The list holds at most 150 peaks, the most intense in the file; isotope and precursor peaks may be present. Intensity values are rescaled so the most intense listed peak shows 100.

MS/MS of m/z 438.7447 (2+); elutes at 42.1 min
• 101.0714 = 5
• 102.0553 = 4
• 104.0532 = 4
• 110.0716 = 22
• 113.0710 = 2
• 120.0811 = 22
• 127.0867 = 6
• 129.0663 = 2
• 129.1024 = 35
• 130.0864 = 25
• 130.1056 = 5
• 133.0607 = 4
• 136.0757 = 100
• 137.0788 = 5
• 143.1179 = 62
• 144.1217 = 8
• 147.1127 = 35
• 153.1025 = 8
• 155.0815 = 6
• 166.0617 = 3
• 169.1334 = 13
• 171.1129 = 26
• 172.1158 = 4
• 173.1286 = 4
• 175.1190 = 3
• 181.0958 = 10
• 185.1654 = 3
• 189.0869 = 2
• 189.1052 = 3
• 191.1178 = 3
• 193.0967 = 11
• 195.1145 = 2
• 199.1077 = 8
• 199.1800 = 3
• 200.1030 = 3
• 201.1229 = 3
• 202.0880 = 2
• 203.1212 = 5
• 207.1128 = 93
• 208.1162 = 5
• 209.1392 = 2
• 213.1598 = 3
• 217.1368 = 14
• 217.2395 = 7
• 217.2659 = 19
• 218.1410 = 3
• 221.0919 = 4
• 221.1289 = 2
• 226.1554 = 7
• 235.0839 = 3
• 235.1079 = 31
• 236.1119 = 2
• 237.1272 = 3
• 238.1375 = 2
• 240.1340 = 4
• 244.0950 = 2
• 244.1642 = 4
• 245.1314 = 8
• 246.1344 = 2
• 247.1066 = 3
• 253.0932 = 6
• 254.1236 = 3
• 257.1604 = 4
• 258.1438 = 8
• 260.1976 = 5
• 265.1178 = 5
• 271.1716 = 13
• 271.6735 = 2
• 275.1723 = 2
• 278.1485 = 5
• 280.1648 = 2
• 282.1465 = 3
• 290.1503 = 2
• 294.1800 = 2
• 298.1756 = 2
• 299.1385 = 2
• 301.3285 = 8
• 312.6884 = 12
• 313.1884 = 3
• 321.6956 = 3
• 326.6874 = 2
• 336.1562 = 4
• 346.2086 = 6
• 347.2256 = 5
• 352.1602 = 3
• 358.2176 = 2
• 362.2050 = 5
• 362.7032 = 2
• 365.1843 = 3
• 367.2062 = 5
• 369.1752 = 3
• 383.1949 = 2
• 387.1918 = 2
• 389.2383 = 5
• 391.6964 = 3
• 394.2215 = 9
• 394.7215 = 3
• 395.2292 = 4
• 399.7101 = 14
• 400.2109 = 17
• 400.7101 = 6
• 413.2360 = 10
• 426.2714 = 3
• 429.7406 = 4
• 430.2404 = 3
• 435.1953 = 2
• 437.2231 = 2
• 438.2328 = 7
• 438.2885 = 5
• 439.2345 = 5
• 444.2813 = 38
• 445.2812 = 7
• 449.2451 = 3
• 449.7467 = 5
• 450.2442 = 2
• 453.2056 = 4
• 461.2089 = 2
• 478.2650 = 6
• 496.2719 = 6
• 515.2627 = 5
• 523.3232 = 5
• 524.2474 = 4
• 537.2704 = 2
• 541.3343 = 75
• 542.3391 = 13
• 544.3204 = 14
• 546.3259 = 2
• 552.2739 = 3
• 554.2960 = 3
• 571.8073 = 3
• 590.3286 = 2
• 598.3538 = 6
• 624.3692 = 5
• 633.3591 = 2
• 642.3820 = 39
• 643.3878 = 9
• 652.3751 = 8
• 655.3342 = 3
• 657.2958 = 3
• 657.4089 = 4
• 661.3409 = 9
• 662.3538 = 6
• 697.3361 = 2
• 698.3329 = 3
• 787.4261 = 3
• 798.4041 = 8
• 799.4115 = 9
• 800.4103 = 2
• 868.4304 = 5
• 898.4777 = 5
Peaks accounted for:
129.1024  y1-H2O
130.0864  y1-NH3
130.1056  y1-H2O M+1
136.0757  Imm-Y
137.0788  Imm-Y M+1
147.1127  y1
171.1129  internal-TP-CO
172.1158  internal-TP-CO M+1
173.1286  internal-SL-CO
181.0958  internal-TP-H2O
195.1145  internal-PP
199.1077  internal-TP
201.1229  internal-SL
207.1128  a2
208.1162  a2 M+1
235.1079  b2
236.1119  b2 M+1
247.1066  internal-YT-H2O
260.1976  y2
265.1178  internal-YT
271.1716  y5++
271.6735  y5++ M+1
280.1648  internal-PSL-H2O
282.1465  internal-PPS
298.1756  internal-PSL
312.6884  y6-H2O++
313.1884  y6-H2O++ M+1
321.6956  y6++
336.1562  b3
347.2256  y3
383.1949  internal-TPPS
394.2215  y7-H2O++
394.7215  y7-H2O++ M+1
395.2292  internal-PPSL
426.2714  y4-H2O
429.7406  precursor-H2O++
430.2404  precursor-H2O++ M+1
444.2813  y4
445.2812  y4 M+1
523.3232  y5-H2O
541.3343  y5
542.3391  y5 M+1
624.3692  y6-H2O
642.3820  y6
643.3878  y6 M+1
787.4261  y7-H2O
Top candidate: AYTPPSLK, very high, 99%
Modified residues: none
Elemental formula: C41H65N9O12
Error: -0.5 ppm
Intensity explained: 53%
Protein match: Protein phosphatase 1 regulatory subunit 1B (Ppp1r1b, Q60829)
Residues: 73-80
Organism: Mus musculus
Termini: one end was not made by the enzyme
Stretches of unproven order: A1-Y2

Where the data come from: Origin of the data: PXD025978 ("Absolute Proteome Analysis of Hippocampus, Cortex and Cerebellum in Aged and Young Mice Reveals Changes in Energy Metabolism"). This one is from Mus musculus. Experimental condition: strain: C57BL/10J; extract: SDS lysate, MED FASP LysC and trypsin digest. Peptides were produced with trypsin as the protease. Note that the data were acquired on Q Exactive HF with HCD fragmentation.